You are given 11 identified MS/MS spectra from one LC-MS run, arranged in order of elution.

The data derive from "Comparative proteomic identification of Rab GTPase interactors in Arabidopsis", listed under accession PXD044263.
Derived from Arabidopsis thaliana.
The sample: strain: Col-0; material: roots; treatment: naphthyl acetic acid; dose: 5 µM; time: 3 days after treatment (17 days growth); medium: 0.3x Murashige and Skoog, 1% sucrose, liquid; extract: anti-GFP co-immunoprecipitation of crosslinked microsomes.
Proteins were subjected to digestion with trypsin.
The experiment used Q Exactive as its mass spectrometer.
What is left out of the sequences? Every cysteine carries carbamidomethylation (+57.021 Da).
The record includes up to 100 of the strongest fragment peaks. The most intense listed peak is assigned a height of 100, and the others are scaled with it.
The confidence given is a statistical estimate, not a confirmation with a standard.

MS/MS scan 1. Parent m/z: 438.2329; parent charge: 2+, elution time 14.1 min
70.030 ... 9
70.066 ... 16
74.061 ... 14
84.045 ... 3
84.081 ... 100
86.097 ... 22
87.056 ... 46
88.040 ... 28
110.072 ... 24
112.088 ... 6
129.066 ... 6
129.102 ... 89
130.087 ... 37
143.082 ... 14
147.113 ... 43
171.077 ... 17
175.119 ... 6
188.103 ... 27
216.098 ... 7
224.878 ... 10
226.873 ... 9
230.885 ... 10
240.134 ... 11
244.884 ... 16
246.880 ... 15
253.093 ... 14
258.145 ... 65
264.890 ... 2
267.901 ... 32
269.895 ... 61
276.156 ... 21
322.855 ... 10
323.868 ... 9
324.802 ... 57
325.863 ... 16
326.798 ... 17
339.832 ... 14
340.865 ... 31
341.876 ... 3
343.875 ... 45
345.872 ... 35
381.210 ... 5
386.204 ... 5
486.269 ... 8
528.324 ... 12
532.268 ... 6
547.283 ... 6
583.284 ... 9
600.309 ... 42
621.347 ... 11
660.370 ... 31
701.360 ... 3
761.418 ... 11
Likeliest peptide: NTIRDEK, very high
Elemental formula: C35H62N12O14; Explained intensity: 53%; Backbone bonds with an ion: 5 of 6
Fragment annotation:
  84.081 immonium K-NH3
  129.102 y1-H2O
  258.145 y2-H2O
  87.056 a1
  147.113 y1
  600.309 b5
  130.087 y1-NH3
  660.370 y5
  88.040 immonium D
  188.103 a2
  86.097 immonium L/I
  276.156 y2
  74.061 immonium T
  761.418 y6
  583.284 b5-NH3
  486.269 int. TIRD
  216.098 b2
  112.088 immonium R-NH3
  547.283 y4
  381.210 y6^2
  84.045 immonium E-H2O

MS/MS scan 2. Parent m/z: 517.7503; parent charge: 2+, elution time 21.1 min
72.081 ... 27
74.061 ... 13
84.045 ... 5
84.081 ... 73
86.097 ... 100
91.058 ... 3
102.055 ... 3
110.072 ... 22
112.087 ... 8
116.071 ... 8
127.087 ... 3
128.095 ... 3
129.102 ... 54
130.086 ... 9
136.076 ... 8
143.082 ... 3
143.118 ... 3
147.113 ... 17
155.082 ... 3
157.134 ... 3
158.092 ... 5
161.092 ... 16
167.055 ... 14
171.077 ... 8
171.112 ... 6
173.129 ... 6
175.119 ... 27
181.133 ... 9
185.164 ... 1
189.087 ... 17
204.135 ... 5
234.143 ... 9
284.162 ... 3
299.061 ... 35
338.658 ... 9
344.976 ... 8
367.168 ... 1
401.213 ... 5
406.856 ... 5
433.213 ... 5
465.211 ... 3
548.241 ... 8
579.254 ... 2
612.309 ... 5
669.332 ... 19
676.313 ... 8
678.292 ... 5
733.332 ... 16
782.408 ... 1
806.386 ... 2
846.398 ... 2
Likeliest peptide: TSLGPNGM(+15.99)NK, very high
Elemental formula: C41H71N13O16S; Explained intensity: 60%; Backbone bonds with an ion: 6 of 9
Fragment annotation:
  86.097 immonium L/I
  84.081 immonium K-NH3
  129.102 y1-H2O
  669.332 y7-CH4SO
  147.113 y1
  189.087 b2
  161.092 a2
  733.332 y7
  74.061 a1
  130.086 y1-NH3
  338.658 y6^2
  171.077 b2-H2O
  676.313 y6
  401.213 y4-CH4SO
  612.309 y6-CH4SO
  284.162 b3-H2O
  465.211 y4
  579.254 y5
  367.168 y7^2

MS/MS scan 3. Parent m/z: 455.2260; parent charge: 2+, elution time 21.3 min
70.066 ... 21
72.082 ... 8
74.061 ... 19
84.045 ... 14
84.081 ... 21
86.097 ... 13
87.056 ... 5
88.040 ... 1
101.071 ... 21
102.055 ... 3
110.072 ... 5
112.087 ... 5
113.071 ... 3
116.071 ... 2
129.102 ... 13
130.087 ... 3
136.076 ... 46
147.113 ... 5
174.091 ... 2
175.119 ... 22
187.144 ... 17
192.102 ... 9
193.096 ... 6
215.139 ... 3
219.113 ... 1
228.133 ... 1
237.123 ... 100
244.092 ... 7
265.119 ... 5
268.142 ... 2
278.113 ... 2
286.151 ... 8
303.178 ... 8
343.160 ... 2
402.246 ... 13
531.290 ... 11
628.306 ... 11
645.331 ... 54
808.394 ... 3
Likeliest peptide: TYNEVQR, very high
Elemental formula: C38H60N12O14; Explained intensity: 74%; Backbone bonds with an ion: 6 of 6
Fragment annotation:
  237.123 a2
  645.331 y5
  136.076 immonium Y
  175.119 y1
  101.071 immonium Q
  74.061 a1
  84.045 immonium E-H2O
  402.246 y3
  531.290 y4
  628.306 y5-NH3
  286.151 y2-NH3
  72.082 immonium V
  303.178 y2
  244.092 int. NE
  112.087 immonium R-NH3
  87.056 immonium N
  265.119 b2
  808.394 y6
  102.055 immonium E
  343.160 int. NEV
  278.113 int. YN
  228.133 int. VQ

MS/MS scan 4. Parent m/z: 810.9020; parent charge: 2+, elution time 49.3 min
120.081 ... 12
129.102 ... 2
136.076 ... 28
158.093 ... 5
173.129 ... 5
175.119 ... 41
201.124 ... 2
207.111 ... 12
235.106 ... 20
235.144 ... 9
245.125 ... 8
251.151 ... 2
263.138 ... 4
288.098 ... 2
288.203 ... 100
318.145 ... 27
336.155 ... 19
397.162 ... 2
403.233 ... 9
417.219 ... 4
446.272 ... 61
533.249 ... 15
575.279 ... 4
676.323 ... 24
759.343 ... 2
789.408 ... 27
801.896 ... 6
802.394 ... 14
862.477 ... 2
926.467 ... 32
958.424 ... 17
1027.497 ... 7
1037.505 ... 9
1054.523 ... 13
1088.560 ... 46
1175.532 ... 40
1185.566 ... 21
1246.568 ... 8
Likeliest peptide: SSMARPESLTDALSR, high
Elemental formula: C65H113N21O25S; Explained intensity: 37%; Backbone bonds with an ion: 5 of 14
Fragment annotation:
  446.272 y4
  1088.560 y10
  175.119 y1
  1175.532 b11
  533.249 b5
  802.394 precursor-NH3^2
  1246.568 b12
  245.125 y2-NH3
  801.896 precursor-H2O^2
  158.093 y1-NH3
  759.343 b7
  288.098 b3-H2O
Further peaks fit a co-eluting peptide: YATVMQHITGDDIR [z=2] - b2 235.106, y2 288.203, b3 336.155, y5 575.279, y6 676.323, y7 789.408, y8 926.467, y9 1054.523, y10 1185.566

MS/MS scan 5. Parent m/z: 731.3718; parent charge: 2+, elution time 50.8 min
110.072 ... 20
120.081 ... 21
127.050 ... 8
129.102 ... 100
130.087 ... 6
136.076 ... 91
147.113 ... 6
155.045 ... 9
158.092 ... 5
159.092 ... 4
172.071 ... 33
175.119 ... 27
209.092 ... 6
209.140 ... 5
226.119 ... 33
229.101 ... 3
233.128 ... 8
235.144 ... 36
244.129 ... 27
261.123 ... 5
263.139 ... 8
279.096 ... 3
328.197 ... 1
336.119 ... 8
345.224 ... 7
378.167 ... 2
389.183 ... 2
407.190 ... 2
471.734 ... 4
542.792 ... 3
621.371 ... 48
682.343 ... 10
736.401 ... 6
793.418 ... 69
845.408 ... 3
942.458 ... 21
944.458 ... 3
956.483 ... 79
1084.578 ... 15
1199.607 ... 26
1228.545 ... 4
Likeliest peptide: VYDKYGDYIGIR, very high
Elemental formula: C68H100N16O20; Explained intensity: 60%; Backbone bonds with an ion: 8 of 11
Fragment annotation:
  136.076 immonium Y
  956.483 y8
  793.418 y7
  621.371 y5
  235.144 a2
  244.129 int. DK
  175.119 y1
  1199.607 y10
  1084.578 y9
  336.119 int. YGD
  263.139 b2
  345.224 y3
  736.401 y6
  158.092 y1-NH3
  542.792 y9^2
  279.096 int. YD
  378.167 b3
  407.190 int. YDK
  328.197 y3-NH3

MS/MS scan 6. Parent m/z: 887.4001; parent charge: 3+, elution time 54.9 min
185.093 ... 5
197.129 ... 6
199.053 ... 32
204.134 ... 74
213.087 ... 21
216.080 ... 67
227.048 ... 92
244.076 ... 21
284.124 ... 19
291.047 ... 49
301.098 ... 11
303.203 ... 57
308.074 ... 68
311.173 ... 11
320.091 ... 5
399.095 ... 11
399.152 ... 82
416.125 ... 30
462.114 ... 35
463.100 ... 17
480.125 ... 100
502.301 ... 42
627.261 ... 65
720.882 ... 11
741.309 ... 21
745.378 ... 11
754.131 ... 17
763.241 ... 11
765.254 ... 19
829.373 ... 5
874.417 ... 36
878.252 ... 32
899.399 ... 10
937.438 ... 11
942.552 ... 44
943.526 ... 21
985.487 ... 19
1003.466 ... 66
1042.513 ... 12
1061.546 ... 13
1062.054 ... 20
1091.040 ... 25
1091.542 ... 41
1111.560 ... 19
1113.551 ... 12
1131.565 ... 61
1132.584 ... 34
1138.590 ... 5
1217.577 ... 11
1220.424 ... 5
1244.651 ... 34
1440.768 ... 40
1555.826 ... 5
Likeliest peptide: CM(+15.99)GDPDADLDNPVLKEEQDAQVGK, very high
Elemental formula: C108H174N30O44S2; Explained intensity: 64%; Backbone bonds with an ion: 13 of 23
Fragment annotation:
  480.125 b4
  399.152 int. DPDA
  204.134 y2
  308.074 b2
  1003.466 y9
  627.261 int. PDADLD
  1131.565 y10
  303.203 y3
  502.301 y5
  1091.542 y20^2 M+1
  1440.768 y13
  874.417 y8
  462.114 b4-H2O
  1244.651 y11
  416.125 b4-CH4SO
  1091.040 y20^2
  244.076 b2-CH4SO
  213.087 int. DP
  284.124 int. PDA
  1042.513 y19^2
  1113.551 y10-H2O
  311.173 int. NPV
  763.241 b7
  720.882 y13^2
  745.378 y7
  301.098 b3-CH4SO
  197.129 int. PV
  320.091 int. M(+15.99)GD
  185.093 int. DP-CO
  829.373 b15^2
  1220.424 b11

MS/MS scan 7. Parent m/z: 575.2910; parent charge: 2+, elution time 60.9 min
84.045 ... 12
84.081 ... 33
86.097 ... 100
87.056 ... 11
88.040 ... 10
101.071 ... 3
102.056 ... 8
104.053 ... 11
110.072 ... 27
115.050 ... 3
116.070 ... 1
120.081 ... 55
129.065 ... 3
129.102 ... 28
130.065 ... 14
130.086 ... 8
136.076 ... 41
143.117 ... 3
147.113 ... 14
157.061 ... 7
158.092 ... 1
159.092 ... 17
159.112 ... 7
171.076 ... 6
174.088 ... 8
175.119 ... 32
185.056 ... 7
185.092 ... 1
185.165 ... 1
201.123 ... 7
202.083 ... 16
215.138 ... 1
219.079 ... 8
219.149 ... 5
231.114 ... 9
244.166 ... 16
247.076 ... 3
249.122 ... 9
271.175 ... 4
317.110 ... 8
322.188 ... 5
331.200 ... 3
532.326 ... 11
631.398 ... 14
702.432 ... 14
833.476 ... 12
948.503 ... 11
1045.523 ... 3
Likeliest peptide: NSDMAVMILR, very high
Elemental formula: C47H84N14O15S2; Explained intensity: 45%; Backbone bonds with an ion: 6 of 9
Fragment annotation:
  86.097 immonium L/I
  175.119 y1
  202.083 b2
  702.432 y6
  631.398 y5
  833.476 y7
  87.056 a1
  104.053 immonium M
  532.326 y4
  948.503 y8
  88.040 immonium D
  174.088 a2
  317.110 b3
  219.079 int. DM-CO
  185.056 b2-NH3
  271.175 y2-NH3
  247.076 int. DM
  158.092 y1-NH3

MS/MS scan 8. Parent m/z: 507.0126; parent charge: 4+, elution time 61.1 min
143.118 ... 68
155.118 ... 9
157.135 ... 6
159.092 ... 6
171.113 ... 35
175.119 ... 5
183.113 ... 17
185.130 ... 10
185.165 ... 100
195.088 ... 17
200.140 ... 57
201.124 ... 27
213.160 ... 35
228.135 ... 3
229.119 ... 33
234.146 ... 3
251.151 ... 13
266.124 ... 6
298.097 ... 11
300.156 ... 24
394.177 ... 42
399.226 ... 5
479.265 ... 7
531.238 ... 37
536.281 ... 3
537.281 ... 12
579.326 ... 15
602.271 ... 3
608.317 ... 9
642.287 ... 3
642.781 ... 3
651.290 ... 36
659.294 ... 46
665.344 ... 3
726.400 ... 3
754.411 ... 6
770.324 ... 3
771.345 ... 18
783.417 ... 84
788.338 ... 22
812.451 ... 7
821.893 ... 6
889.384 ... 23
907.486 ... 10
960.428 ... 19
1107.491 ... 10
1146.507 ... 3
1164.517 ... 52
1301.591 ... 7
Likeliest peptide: VLAVEVLHGFATEGAHCSK, very high
Elemental formula: C89H141N25O27S; Explained intensity: 73%; Backbone bonds with an ion: 13 of 18
Fragment annotation:
  185.165 a2
  143.118 int. AV-CO
  1164.517 y11
  659.294 y6
  394.177 y3
  531.238 y4
  651.290 y12^2
  213.160 b2
  171.113 int. AV
  229.119 int. VE
  201.124 int. VE-CO
  300.156 int. AVE
  889.384 y8
  788.338 y7
  960.428 y9
  195.088 int. HG
  251.151 int. LH
  298.097 int. HC
  1107.491 y10
  185.130 int. LA
  1301.591 y12
  479.265 int. EVLH
  266.124 y4^2
  821.893 y15^2
  157.135 int. LA-CO
  399.226 int. AVEV
  602.271 y5
  234.146 y2
  642.781 y12-NH3^2
  642.287 y12-H2O^2
  770.324 y7-H2O
  1146.507 y11-H2O

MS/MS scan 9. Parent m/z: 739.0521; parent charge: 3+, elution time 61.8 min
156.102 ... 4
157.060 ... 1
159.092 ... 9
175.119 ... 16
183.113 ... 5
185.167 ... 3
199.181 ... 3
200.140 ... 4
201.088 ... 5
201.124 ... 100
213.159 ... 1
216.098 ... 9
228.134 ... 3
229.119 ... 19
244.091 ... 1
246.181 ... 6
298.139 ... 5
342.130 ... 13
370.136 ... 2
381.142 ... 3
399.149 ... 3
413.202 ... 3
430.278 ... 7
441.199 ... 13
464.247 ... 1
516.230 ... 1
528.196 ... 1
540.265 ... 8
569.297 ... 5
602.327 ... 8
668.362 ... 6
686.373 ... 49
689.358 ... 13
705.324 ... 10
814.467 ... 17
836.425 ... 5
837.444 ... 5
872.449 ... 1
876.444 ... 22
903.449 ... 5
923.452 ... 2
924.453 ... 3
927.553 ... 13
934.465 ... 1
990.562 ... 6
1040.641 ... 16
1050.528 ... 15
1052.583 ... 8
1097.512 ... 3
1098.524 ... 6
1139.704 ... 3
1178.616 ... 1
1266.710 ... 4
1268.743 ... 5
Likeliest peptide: DISSQEGTEEVILKPEDVVK, high
Elemental formula: C95H159N23O37; Explained intensity: 59%; Backbone bonds with an ion: 8 of 19
Fragment annotation:
  201.124 a2
  686.373 y6
  229.119 b2
  814.467 y7
  1040.641 y9
  927.553 y8
  342.130 int. PED
  441.199 int. PEDV
  216.098 int. SQ
  540.265 int. PEDVV
  668.362 y6-H2O
  246.181 y2
  1268.743 y11
  298.139 b3-H2O
  1139.704 y10
  185.167 int. VI-CO
  213.159 int. VI

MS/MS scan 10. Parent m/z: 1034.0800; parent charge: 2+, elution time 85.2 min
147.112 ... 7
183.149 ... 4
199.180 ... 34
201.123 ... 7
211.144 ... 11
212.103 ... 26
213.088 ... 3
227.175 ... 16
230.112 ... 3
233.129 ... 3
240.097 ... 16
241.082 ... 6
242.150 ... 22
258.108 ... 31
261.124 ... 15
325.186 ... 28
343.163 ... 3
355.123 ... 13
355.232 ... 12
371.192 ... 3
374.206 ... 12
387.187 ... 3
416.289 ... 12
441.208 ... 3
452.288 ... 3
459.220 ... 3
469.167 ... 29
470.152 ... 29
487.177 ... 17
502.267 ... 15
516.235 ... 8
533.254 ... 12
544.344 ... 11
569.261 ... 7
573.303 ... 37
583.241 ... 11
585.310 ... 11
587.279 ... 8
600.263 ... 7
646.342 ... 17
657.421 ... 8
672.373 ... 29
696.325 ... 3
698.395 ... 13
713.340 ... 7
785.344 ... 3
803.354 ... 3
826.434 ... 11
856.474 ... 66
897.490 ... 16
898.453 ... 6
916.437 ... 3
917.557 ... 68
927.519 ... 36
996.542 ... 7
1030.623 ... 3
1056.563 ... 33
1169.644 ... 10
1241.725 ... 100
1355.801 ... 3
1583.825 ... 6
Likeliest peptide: LIQENDLPNLPYLQAVVK, very high
Elemental formula: C95H155N23O28; Explained intensity: 46%; Backbone bonds with an ion: 10 of 17
Fragment annotation:
  1241.725 y11
  917.557 y8
  573.303 int. PYLQA
  199.180 a2
  672.373 int. PYLQAV
  325.186 int. LPN
  487.177 int. QEND
  227.175 b2
  502.267 int. PYLQ
  374.206 int. LPY
  416.289 y4
  355.232 b3
  826.434 b7
  544.344 y5
  657.421 y6
  713.340 b6
  147.112 y1
  1030.623 y9
  371.192 int. IQE
  696.325 b6-NH3
  343.163 int. NDL

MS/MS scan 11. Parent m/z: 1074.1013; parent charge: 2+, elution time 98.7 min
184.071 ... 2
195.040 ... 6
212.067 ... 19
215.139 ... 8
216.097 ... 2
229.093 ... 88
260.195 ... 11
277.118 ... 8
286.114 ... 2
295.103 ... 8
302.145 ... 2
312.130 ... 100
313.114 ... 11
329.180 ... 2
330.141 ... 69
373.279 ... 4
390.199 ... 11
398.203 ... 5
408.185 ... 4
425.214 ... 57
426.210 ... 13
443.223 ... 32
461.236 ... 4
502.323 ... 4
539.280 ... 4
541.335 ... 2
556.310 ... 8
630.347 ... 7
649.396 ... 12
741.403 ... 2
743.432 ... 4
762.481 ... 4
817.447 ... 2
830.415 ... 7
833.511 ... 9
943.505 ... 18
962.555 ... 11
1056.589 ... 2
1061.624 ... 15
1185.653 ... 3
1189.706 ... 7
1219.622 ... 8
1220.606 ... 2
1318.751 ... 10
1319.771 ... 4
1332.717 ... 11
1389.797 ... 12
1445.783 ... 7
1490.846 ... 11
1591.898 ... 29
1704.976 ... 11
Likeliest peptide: NNTLITTAEKVEALFELIK, very high
Elemental formula: C97H163N23O31; Explained intensity: 84%; Backbone bonds with an ion: 16 of 18
Fragment annotation:
  312.130 b3-H2O
  229.093 b2
  330.141 b3
  425.214 b4-H2O
  443.223 b4
  1591.898 y14
  212.067 b2-NH3
  1061.624 y9
  1389.797 y12
  649.396 y5
  260.195 y2
  962.555 y8
  1704.976 y15
  390.199 int. LFE
  313.114 b3-NH3
  1490.846 y13
  1318.751 y11
  833.511 y7
  277.118 int. FE
  556.310 b5
  215.139 int. TL
  1189.706 y10
  373.279 y3
  502.323 y4
  762.481 y6
  539.280 b5-NH3
  461.236 int. EALF
  1185.653 b11
  302.145 a3
  216.097 int. NT
  741.403 b14-NH3^2
  329.180 int. NTL